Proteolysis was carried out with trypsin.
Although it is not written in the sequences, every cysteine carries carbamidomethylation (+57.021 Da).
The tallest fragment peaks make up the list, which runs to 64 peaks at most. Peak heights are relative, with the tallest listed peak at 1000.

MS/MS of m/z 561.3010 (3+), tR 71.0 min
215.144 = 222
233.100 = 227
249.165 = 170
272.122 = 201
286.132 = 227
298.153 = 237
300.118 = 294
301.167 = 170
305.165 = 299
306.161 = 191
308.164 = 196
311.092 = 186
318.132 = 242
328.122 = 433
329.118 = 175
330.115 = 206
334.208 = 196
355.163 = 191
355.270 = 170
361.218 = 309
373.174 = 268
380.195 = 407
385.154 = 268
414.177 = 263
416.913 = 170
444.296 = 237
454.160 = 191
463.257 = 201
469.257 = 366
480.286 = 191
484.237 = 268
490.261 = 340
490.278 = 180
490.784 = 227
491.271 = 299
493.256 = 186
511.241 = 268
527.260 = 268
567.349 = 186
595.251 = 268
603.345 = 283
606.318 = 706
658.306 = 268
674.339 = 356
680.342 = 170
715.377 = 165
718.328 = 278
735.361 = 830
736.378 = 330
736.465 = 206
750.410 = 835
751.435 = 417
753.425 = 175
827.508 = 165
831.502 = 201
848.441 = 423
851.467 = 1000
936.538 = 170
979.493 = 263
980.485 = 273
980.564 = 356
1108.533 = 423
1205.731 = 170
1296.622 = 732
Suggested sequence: MDTELLKTFLEVSR 99%
Modified residues: none; Molecular formula: C74H124N18O24S; Error: +3.3 ppm; Measured neutral mass: 1680.881 Da; Stretches of unproven order: M1-E4, V12-R14
Ion assignments: 330.115 is b3-H2O | 361.218 is y3 | 490.261 is y4 | 490.278 is y8 2+ | 603.345 is y5 | 750.410 is y6 | 851.467 is y7 | 1205.731 is y10
Probably co-isolated: VGDLSTEMIEHFFR, charge 3, m/z 560.94; its peaks: 272.122 is b3 | 469.257 is y3 | 606.318 is y4 | 735.361 is y5 | 848.441 is y6